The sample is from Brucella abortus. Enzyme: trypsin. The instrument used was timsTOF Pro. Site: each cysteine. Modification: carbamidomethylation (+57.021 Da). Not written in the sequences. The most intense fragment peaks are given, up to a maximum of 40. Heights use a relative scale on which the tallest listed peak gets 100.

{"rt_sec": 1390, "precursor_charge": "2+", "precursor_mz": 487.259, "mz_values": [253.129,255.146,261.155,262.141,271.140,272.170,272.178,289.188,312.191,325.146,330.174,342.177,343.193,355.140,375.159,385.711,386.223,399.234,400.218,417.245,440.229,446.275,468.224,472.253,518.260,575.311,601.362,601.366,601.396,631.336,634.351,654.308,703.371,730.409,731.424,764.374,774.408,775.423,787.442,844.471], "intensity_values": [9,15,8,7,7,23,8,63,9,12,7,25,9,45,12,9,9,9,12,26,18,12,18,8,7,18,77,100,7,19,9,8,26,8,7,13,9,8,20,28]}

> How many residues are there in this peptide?
Its length is 9 residues.

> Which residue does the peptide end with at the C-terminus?
Residue: lysine (K).

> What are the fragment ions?
mz,ion
289.19,y3 +AAK
417.25,y4 +Q
601.37,y6 +IA
787.44,y7 +W
844.47,y8 +G
399.23,y4-H2O
400.22,y4-NH3
385.71,y7-NH3^2
355.14,b3-H2O
468.22,b4-H2O
271.14,internal-AQA
342.18,internal-AQAA

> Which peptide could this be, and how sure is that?
EGWIAQAAK
How sure: 99%
Probable co-eluting peptide: SLAQEIASR/2 at m/z 487.77, with y4 446.28, y5 575.31, y6 703.37, y7 774.41